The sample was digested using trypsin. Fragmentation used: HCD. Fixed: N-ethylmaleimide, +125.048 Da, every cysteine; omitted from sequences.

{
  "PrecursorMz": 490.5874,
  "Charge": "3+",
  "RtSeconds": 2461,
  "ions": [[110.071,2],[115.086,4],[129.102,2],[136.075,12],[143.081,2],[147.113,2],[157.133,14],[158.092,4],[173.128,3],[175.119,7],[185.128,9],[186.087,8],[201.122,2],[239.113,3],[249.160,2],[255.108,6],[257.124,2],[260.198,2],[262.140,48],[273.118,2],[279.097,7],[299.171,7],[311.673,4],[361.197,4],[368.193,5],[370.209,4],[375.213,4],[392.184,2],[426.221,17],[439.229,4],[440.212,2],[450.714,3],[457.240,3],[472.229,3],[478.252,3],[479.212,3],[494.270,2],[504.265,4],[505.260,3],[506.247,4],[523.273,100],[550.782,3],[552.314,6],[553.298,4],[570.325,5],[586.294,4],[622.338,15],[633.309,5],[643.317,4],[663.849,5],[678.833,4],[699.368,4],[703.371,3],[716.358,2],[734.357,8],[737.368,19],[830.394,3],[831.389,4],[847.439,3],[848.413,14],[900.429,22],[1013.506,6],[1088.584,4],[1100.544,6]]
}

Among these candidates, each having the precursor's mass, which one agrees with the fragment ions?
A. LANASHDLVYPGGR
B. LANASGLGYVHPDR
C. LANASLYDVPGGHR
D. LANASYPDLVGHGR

Candidate C, LANASLYDVPGGHR. Matched b and y ions by option: 11 for A, 12 for B, 21 for C and 12 for D.

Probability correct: 99%
Peak assignments: 110.07 -> imm(H) | 136.08 -> imm(Y) | 157.13 -> a2 | 158.09 -> y1-NH3 | 173.13 -> internal-SL-CO | 175.12 -> y1 | 185.13 -> b2 | 186.09 -> internal-AN | 201.12 -> internal-SL | 255.11 -> internal-NAS-H2O | 257.12 -> internal-ANA | 262.14 -> y5(2+) | 273.12 -> internal-NAS | 279.10 -> internal-YD | 299.17 -> b3 | 311.67 -> y6(2+) | 370.21 -> b4 | 426.22 -> y4 | 439.23 -> b5-H2O | 440.21 -> b5-NH3 | 450.71 -> y8(2+) | 457.24 -> b5 | 479.21 -> internal-SLYD | 506.25 -> y5-NH3 | 523.27 -> y5 | 550.78 -> y10(2+) | 552.31 -> b6-H2O | 553.30 -> b6-NH3 | 570.33 -> b6 | 586.29 -> y11(2+) | 622.34 -> y6 | 643.32 -> y12(2+) | 678.83 -> y13(2+) | 716.36 -> b7-NH3 | 737.37 -> y7 | 830.39 -> b8-H2O | 831.39 -> b8-NH3 | 848.41 -> b8 | 900.43 -> y8 | 1013.51 -> y9 | 1100.54 -> y10